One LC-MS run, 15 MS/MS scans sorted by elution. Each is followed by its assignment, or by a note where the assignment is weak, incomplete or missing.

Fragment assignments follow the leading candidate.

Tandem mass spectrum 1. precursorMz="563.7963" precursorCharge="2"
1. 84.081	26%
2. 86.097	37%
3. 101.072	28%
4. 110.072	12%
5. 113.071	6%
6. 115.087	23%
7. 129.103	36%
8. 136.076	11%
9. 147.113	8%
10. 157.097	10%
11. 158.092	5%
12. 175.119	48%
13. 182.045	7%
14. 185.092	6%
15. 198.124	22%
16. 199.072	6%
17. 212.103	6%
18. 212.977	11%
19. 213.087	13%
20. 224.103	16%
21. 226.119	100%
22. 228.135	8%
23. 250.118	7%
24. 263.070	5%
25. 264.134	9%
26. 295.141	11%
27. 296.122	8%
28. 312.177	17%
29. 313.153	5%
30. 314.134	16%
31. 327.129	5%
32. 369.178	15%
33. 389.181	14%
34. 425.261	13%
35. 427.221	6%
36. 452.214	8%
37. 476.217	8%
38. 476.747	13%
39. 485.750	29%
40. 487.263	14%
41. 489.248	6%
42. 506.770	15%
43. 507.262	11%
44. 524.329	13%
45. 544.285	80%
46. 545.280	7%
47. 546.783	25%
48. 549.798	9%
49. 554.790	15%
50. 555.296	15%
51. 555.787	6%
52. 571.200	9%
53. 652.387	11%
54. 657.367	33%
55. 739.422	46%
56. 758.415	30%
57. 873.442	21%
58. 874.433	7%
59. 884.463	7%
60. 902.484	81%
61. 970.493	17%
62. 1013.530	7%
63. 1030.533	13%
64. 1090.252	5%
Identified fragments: 175.119 (y_1 +R); 487.263 (y_4 +PNT); 544.285 (y_5 +G); 657.367 (y_6 +L); 758.415 (y_7 +T); 873.442 (y_8 +D); 970.493 (y_9 +P); 485.750 (y_9^2); 157.097 (b_1 +[+27.9949]-K); 369.178 (b_3 +PD); 158.092 (y_1-17); 264.134 (y_5-17^2); 452.214 (b_4-18); 129.103 (a_1); 554.790 (parent-18^2); 295.141 (internal-PNT-18); 296.122 (internal-PDT-18); 313.153 (internal-PNT); 314.134 (internal-PDT); 427.221 (internal-PDTL); 84.081 (Imm-K-17); 86.097 (Imm-L/I); 555.296 (parent-18^2 13C)
Leading candidate: [+27.9949]-KPDTLGPNTR
Estimated confidence: 0.85
Formula: C47H79N15O17; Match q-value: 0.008; Precursor neutral mass: 1125.578 Da

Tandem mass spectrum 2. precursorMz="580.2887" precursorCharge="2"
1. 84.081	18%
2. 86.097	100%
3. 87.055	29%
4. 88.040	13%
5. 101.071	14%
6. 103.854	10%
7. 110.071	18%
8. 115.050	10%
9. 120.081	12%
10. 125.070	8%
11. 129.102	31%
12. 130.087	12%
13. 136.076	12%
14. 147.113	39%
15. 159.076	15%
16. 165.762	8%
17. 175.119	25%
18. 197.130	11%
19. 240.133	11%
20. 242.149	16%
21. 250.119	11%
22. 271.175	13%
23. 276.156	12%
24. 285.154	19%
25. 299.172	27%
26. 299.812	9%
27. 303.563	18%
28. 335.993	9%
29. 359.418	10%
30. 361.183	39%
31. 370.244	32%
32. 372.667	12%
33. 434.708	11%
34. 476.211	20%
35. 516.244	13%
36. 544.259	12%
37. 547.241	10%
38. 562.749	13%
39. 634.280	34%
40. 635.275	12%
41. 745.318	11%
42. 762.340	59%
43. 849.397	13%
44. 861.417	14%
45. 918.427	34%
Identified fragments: 175.119 (y_1 +R); 361.183 (y_3 +GE); 476.211 (y_4 +N[+0.9840]); 547.241 (y_5 +A); 634.280 (y_6 +S); 762.340 (y_7 +Q); 918.427 (y_9 +GV); 242.149 (b_3 +GAL); 299.172 (b_4 +G); 745.318 (y_7-17); 372.667 (y_7-18^2); 101.071 (a_2); 271.175 (a_4); 159.076 (internal-SA); 285.154 (internal-GVQ); 86.097 (Imm-L/I)
Leading candidate: GALGVQSAN[+0.9840]GER
Estimated confidence: 0.99
Formula: C46H78N16O19; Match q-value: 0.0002; Taxon: Bos taurus; Precursor neutral mass: 1158.563 Da

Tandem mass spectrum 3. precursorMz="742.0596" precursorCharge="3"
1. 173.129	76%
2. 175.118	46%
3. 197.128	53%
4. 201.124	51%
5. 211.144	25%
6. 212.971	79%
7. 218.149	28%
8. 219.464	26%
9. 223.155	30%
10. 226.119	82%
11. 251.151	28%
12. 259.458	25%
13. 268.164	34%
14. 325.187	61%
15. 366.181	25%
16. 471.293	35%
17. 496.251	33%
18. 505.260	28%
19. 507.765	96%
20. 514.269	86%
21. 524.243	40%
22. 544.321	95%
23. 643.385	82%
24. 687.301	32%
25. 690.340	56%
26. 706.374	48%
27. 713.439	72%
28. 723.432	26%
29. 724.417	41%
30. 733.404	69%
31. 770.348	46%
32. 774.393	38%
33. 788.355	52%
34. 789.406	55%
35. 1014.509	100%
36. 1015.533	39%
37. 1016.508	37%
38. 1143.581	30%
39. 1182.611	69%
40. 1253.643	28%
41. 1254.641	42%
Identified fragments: 218.149 (y_2 +AK); 505.260 (y_5 +TAD); 690.340 (y_7 +GQ); 789.406 (y_8 +V); 1014.509 (y_10 +PQ); 507.765 (y_10^2); 1182.611 (y_12 +PA); 1253.643 (y_13 +A); 201.124 (b_2 +TV); 774.393 (b_8); 173.129 (a_2); 268.164 (internal-PVA); 325.187 (internal-QPV); 1254.641 (y_13 13C)
Leading candidate: TVTSGSIQPVAPAPQVGQTADAK selected as M+1
Estimated confidence: 0.90
Formula: C95H159N27O34; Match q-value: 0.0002; Taxon: Bos taurus; Precursor neutral mass: 2223.157 Da (M+1 peak)

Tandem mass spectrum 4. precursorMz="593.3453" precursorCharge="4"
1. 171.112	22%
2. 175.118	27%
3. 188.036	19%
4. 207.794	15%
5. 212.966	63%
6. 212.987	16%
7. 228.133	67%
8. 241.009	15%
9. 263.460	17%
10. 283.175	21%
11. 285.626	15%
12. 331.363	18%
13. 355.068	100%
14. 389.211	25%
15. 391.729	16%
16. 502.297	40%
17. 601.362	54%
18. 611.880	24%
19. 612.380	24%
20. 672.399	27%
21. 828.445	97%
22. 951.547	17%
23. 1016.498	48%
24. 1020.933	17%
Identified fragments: 175.118 (y_1 +R); 389.211 (y_3 +VD); 502.297 (y_4 +L); 601.362 (y_5 +V); 672.399 (y_6 +A); 611.880 (b_13^2); 391.729 (y_7-18^2); 612.380 (b_13^2 13C)
Leading candidate: KIISTAKAPAAIGPYSQAVLVDR selected as M+1
Estimated confidence: 0.90
Formula: C107H181N29O31; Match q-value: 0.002; Taxon: Bos taurus; Precursor neutral mass: 2369.352 Da (M+1 peak)

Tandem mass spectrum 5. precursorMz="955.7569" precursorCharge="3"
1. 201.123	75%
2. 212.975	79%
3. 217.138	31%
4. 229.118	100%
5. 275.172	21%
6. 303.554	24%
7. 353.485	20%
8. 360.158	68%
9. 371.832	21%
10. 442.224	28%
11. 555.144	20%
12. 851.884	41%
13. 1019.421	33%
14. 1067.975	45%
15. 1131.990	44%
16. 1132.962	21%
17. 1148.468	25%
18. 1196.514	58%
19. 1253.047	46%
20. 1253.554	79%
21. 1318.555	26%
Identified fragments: 275.172 (y_2 +QK); 1019.421 (y_8); 1148.468 (y_9 +E); 851.884 (y_14^2); 1131.990 (y_19^2); 1196.514 (y_20^2 +E); 1253.047 (y_21^2 +L); 1318.555 (y_22^2 +M); 229.118 (b_2 +DL); 360.158 (b_3 +M); 201.123 (a_2); 1253.554 (y_21^2 13C)
Leading candidate: DLMLEESDQTPTDKIENEEQDEQK selected as M+1
Estimated confidence: 0.90
Formula: C116H186N30O52S; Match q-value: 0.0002; Taxon: Bos taurus; Precursor neutral mass: 2864.249 Da (M+1 peak)

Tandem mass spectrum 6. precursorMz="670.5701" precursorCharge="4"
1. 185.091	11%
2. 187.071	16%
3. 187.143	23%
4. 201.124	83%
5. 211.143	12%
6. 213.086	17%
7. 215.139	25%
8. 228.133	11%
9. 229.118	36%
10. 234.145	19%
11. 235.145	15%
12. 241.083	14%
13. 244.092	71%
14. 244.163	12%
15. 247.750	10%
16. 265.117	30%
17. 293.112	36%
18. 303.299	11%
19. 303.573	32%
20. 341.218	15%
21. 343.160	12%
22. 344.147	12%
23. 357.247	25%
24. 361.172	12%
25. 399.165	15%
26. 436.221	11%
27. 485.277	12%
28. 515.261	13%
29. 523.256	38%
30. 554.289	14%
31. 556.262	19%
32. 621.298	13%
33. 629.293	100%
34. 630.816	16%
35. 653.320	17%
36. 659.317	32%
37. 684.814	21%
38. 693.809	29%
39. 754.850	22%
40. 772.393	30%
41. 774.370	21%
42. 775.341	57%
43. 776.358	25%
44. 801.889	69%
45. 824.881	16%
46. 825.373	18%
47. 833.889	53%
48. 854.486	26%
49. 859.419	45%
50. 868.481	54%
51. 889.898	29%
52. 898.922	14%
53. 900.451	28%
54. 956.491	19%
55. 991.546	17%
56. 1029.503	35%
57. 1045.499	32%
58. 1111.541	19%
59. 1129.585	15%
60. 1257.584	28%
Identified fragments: 234.145 (y_2 +SK); 859.419 (y_8); 1045.499 (y_9 +W); 523.256 (y_9^2); 1257.584 (y_11 +PD); 629.293 (y_11^2); 693.809 (y_12^2 +E); 775.341 (y_13^2 +Y); 824.881 (y_14^2 +V); 485.277 (b_4); 659.317 (b_5 +C[+71.0371]); 772.393 (b_6 +L); 900.451 (b_7 +Q); 1029.503 (b_8 +E); 515.261 (b_8^2); 684.814 (y_12-18^2); 1111.541 (b_9-17); 399.165 (internal-PDW)
Leading candidate: KLNEC[+71.0371]LQEVYEPDWPGRDEASK selected as M+2
Estimated confidence: 0.99
Formula: C116H177N31O40S; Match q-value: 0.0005; Taxon: Bos taurus; Precursor neutral mass: 2678.251 Da (M+2 peak)

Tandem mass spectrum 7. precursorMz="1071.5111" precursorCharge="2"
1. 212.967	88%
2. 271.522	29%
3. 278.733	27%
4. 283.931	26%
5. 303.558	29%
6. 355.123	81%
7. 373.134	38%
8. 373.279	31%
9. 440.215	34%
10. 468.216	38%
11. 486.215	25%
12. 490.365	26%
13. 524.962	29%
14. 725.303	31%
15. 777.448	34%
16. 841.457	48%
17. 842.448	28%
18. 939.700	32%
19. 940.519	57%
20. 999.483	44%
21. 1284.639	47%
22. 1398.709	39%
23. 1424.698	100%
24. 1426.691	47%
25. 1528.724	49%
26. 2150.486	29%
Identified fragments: 373.279 (y_3 +LLK); 841.457 (y_7); 940.519 (y_8 +V); 1284.639 (y_11 +SQE); 1398.709 (y_12 +N); 373.134 (b_3 +EEN); 486.215 (b_4 +L); 777.448 (y_7-64); 355.123 (b_3-18); 468.216 (b_4-18); 725.303 (b_6-18)
Leading candidate: EENLQENSQEVGTYM[+15.9949]LLK selected as M+1
Estimated confidence: 0.85
Formula: C90H145N23O35S; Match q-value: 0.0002; Taxon: Bos taurus; Precursor neutral mass: 2141.008 Da (M+1 peak)

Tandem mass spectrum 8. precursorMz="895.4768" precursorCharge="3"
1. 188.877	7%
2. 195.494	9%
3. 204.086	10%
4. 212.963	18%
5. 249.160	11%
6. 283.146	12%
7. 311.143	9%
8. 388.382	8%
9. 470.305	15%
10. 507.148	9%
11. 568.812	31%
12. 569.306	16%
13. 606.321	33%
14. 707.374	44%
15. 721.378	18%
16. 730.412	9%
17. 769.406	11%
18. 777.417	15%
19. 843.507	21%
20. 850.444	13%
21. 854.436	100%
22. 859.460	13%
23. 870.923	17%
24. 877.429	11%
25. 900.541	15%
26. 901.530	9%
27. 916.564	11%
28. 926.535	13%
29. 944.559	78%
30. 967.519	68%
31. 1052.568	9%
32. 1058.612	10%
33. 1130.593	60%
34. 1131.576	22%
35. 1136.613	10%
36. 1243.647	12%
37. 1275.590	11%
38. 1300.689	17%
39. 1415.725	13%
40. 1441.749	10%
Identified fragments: 606.321 (y_6); 707.374 (y_7 +T); 854.436 (y_8 +F); 967.519 (y_9 +I); 1130.593 (y_10 +Y); 1243.647 (y_11 +L); 1300.689 (y_12 +G); 1415.725 (y_13 +N[+0.9840]); 870.923 (y_16^2 +PNN); 470.305 (b_4); 730.412 (b_6 +PY); 843.507 (b_7 +L); 944.559 (b_8 +T); 1441.749 (b_13); 721.378 (b_13^2); 859.460 (b_15^2 +LY); 926.535 (b_8-18); 769.406 (b_14-17^2); 850.444 (b_15-18^2); 916.564 (a_8)
Leading candidate: VTLRPYLTPNNN[+0.9840]GLYIFTGSSTVR
Estimated confidence: 0.90
Formula: C121H190N32O37; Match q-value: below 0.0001; Taxon: Bos taurus; Precursor neutral mass: 2683.409 Da

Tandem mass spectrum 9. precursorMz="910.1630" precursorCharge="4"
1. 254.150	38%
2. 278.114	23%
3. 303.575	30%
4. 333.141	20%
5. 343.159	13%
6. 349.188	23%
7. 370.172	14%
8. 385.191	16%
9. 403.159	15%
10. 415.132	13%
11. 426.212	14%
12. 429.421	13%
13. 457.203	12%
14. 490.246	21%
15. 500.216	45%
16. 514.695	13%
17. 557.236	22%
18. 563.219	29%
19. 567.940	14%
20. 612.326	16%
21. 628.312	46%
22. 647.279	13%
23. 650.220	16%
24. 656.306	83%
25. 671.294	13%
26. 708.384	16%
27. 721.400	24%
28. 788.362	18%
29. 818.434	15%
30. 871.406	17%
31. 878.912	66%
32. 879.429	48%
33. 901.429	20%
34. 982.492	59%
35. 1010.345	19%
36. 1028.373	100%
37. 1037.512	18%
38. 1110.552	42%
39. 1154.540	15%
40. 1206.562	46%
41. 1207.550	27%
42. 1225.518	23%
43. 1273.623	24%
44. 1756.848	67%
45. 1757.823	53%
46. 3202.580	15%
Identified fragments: 349.188 (y_3 +MAK); 721.400 (y_7); 982.492 (y_10 +GGF); 1110.552 (y_11 +Q); 1273.623 (y_12 +Y); 1756.848 (y_17); 878.912 (y_17^2); 1206.562 (y_24^2); 650.220 (b_5); 1028.373 (b_8 +TYN); 426.212 (y_8-17^2); 628.312 (y_12-18^2); 1010.345 (b_8-18); 333.141 (a_2); 254.150 (internal-VPG); 278.114 (internal-YN); 370.172 (internal-PSAN); 385.191 (internal-PGVM); 403.159 (internal-GVMD); 500.216 (internal-PGVMD); 557.236 (internal-PGVMDG); 647.279 (internal-PSANNY)
Leading candidate: C[+71.0371]WSSDTYNPVPGVMDGVPSANNYQGGFGTTLMAK selected as M+2
Estimated confidence: 0.90
Formula: C158H235N41O52S3; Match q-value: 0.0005; Taxon: Bos taurus; Precursor neutral mass: 3636.623 Da (M+2 peak)

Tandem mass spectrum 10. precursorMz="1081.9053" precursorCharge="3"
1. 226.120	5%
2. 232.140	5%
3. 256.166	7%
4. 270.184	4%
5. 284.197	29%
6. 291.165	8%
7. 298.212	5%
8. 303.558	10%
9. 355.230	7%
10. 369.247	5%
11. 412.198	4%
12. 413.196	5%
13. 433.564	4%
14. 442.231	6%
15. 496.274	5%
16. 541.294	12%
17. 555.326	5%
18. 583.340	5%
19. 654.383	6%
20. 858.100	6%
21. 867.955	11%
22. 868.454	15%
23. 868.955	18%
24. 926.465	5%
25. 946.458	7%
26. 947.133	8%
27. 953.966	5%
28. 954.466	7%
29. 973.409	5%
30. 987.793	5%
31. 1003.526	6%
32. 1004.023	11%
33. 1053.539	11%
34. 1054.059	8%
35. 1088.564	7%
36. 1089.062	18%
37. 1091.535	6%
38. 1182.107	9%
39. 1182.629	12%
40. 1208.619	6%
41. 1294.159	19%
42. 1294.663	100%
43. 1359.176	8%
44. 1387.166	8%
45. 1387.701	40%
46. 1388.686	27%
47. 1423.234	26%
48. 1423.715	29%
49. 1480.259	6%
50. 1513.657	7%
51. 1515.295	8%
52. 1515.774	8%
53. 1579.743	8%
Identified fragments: 868.454 (y_15^2); 954.466 (y_17^2 +GD); 1004.023 (y_18^2 +V); 1053.539 (y_19^2 +V); 1089.062 (y_20^2 +A); 1182.107 (y_21^2 +W); 1294.663 (y_23^2 +PQ); 1359.176 (y_24^2 +E); 1387.701 (y_25^2 +G); 1423.234 (y_26^2 +A); 1515.295 (y_28^2 +AL); 284.197 (b_3 +VLA); 654.383 (b_7); 226.120 (internal-PQ); 256.166 (internal-ALA); 270.184 (internal-AVV); 298.212 (internal-LAL); 412.198 (internal-PQW); 868.955 (y_15^2 13C)
Leading candidate: VLALAGEPQWAVVGDTFPVGC[+71.0371]RPQ[+0.9840]ASVVFR selected as M+2
Estimated confidence: 0.85
Formula: C148H229N39O41S; Taxon: Bos taurus; Precursor neutral mass: 3242.694 Da (M+2 peak)

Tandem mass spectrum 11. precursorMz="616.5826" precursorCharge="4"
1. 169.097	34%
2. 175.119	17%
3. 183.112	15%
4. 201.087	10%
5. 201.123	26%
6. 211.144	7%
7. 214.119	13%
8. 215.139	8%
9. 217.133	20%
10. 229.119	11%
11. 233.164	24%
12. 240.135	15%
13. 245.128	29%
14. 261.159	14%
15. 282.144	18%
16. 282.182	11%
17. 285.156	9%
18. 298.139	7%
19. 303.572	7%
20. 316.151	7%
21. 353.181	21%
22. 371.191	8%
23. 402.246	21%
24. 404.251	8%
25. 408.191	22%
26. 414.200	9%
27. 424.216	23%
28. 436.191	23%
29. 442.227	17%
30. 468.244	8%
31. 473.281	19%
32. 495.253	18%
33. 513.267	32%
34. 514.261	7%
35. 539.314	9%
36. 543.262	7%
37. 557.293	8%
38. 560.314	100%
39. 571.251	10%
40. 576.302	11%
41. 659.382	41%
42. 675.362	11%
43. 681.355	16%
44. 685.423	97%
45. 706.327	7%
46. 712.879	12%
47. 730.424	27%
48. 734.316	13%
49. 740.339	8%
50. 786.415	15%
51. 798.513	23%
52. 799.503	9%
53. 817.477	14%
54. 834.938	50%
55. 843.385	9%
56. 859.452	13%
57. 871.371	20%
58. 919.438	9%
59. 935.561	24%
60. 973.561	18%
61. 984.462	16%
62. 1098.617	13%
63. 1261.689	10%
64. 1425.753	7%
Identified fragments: 404.251 (y_4); 685.423 (y_7 +PAL); 798.513 (y_8 +I); 935.561 (y_9 +H); 1098.617 (y_10 +Y); 1261.689 (y_11 +Y); 712.879 (y_12^2 +Y); 786.415 (y_13^2 +F); 834.938 (y_14^2 +P); 229.119 (b_2 +EV); 371.191 (b_4 +AA); 442.227 (b_5 +A); 513.267 (b_6 +A); 681.355 (b_8 +PA); 282.144 (b_3-18); 353.181 (b_4-18); 424.216 (b_5-18); 495.253 (b_6-18); 201.123 (a_2); 214.119 (internal-AAA); 240.135 (internal-AAP); 282.182 (internal-PAL); 285.156 (internal-AAAA); 408.191 (internal-PFY); 539.314 (internal-PALTGV); 571.251 (internal-PFYY); 734.316 (internal-PFYYY); 871.371 (internal-PFYYYH)
Leading candidate: EVAAAAPALPFYYYHIPALTGVK selected as M+1
Estimated confidence: 0.99
Formula: C120H176N26O30; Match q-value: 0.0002; Taxon: Bos taurus; Precursor neutral mass: 2462.301 Da (M+1 peak)

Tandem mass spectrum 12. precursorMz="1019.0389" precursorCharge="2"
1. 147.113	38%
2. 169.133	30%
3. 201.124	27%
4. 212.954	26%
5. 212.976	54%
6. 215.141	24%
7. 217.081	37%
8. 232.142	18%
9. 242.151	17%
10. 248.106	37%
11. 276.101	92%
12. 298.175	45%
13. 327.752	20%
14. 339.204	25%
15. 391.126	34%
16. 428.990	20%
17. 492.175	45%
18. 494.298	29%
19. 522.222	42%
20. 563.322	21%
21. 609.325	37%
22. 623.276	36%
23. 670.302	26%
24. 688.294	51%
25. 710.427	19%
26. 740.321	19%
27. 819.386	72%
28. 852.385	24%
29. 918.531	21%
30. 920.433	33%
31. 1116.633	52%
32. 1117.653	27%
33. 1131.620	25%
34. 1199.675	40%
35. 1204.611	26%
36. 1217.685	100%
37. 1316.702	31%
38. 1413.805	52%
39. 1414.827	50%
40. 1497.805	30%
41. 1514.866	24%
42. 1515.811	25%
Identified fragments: 522.222 (y_4); 623.276 (y_5 +T); 819.386 (y_7 +PV); 920.433 (y_8 +T); 1116.633 (b_11); 1217.685 (b_12 +T); 1413.805 (b_14 +PV); 1514.866 (b_15 +T); 1199.675 (b_12-18); 201.124 (a_2); 298.175 (internal-VTP); 391.126 (internal-C[+71.0371]TD); 492.175 (internal-TC[+71.0371]TD); 688.294 (internal-PVTC[+71.0371]TD)
Leading candidate: DLGPTLLIHGVTPVTC[+71.0371]TDL selected as M+1
Estimated confidence: 0.60
Precursor neutral mass: 2036.063 Da (M+1 peak)

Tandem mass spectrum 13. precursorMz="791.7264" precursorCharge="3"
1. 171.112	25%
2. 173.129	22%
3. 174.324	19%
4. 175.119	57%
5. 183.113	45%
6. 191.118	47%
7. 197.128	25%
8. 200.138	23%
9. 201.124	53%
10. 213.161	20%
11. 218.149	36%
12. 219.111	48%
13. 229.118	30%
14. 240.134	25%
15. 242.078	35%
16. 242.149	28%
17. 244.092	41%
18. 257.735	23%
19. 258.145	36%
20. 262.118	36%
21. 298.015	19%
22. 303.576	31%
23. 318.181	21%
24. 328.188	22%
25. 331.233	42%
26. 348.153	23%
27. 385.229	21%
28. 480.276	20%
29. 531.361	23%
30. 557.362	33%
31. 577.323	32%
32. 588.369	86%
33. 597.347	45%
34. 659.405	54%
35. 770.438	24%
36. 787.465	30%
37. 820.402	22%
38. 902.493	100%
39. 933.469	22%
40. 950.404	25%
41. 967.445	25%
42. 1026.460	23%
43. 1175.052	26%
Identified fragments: 218.149 (y_2 +AK); 331.233 (y_3 +L); 588.369 (y_6 +GSL); 659.405 (y_7 +A); 787.465 (y_8 +Q); 902.493 (y_9 +D); 219.111 (b_2 +AF); 348.153 (b_3 +E); 967.445 (b_8); 200.138 (y_2-18); 201.124 (y_2-17); 770.438 (y_8-17); 385.229 (y_8-18^2); 950.404 (b_8-17); 191.118 (a_2); 229.118 (internal-LD); 240.134 (internal-GSL-18); 244.092 (internal-NE); 258.145 (internal-GSL); 262.118 (internal-FN)
Leading candidate: AFEFNMQVFNELDQAGSLLAK selected as M+1
Estimated confidence: 0.90
Formula: C107H162N26O33S; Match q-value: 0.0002; Taxon: Bos taurus; Precursor neutral mass: 2372.157 Da (M+1 peak)

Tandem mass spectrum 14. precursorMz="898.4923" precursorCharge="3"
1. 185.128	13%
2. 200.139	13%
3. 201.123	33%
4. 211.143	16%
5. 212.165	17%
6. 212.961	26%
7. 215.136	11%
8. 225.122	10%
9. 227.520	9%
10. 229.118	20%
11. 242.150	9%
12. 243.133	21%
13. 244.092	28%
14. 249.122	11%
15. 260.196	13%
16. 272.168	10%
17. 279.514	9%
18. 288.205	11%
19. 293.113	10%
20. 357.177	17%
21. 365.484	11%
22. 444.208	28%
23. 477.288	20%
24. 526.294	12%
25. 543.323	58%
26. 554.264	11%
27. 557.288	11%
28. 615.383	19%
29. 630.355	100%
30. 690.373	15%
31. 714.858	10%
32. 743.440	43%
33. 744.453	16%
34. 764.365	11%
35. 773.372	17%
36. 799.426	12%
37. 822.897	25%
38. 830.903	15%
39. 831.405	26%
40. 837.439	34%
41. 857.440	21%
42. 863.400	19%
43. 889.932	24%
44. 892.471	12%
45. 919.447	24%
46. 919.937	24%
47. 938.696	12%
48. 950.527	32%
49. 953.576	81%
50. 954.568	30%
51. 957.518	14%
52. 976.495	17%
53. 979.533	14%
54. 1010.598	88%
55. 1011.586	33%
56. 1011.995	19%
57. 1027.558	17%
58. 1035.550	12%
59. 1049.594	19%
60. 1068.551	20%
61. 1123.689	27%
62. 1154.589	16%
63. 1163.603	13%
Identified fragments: 288.205 (y_2 +LR); 543.323 (y_5 +PGT); 272.168 (y_5^2); 630.355 (y_6 +S); 743.440 (y_7 +L); 953.576 (y_9 +PL); 477.288 (y_9^2); 1010.598 (y_10 +G); 1123.689 (y_11 +L); 229.118 (b_2 +EV); 857.440 (b_8); 1027.558 (b_10 +VA); 526.294 (y_5-17); 201.123 (a_2); 892.471 (parent-17^3); 357.177 (internal-LEN)
Leading candidate: EVLGLVDMVALENGELGPLLSPGTLR selected as M+1
Estimated confidence: 0.80
Other candidates: EVLGLVDMVALEN[+0.9840]GELGPLLSPGTLR 0.05
Taxon: Bos taurus; Precursor neutral mass: 2692.455 Da (M+1 peak)

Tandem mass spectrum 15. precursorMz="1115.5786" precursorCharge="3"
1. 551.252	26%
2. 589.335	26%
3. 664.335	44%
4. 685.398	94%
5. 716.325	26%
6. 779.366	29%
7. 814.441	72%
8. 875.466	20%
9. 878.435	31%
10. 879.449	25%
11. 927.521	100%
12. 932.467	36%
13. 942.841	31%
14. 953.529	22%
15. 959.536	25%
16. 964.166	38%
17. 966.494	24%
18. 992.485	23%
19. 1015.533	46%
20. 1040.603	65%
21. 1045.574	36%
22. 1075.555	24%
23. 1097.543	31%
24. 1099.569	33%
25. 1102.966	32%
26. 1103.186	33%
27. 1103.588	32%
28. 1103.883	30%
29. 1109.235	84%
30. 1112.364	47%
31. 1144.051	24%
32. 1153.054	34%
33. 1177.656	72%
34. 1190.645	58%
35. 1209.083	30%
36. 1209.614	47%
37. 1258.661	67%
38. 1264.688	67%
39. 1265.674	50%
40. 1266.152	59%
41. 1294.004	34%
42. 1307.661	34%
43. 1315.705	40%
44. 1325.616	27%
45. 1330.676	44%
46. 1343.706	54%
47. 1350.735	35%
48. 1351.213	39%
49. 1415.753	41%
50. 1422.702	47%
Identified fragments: 685.398 (y_7); 814.441 (y_8 +E); 927.521 (y_9 +I); 1040.603 (y_10 +L); 1177.656 (y_11 +H); 589.335 (y_11^2); 1264.688 (y_12 +S); 1190.645 (y_22^2); 1315.705 (y_24^2 +LH); 1351.213 (y_25^2 +A); 1415.753 (y_26^2 +E); 1325.616 (b_12); 1153.054 (b_21^2); 1209.614 (b_22^2 +L); 1266.152 (b_23^2 +I); 1330.676 (b_24^2 +E); 1144.051 (b_21-18^2)
Leading candidate: EGISQEALHTQMLTAVQ[+0.9840]EISHLIEPLASAAR
Estimated confidence: 0.50
Other candidates: EGISQEALHTQ[+0.9840]MLTAVQEISHLIEPLASAAR 0.20; EGISQEALHTQMLTAVQEISHLIEPLASAAR selected as M+1 0.05
Precursor neutral mass: 3343.714 Da

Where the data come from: Organism of origin: Bos taurus. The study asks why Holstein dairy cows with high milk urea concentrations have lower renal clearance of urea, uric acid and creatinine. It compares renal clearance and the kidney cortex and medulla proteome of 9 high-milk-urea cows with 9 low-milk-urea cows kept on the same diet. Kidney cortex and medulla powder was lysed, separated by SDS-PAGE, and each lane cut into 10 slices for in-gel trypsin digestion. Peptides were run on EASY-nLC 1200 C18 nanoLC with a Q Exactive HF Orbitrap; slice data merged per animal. The sample: strain: German Holstein; material: kidney cortex and medulla; medium: total mixed ration, 15% crude protein. Digestion enzyme: trypsin. Data were collected on Q Exactive HF.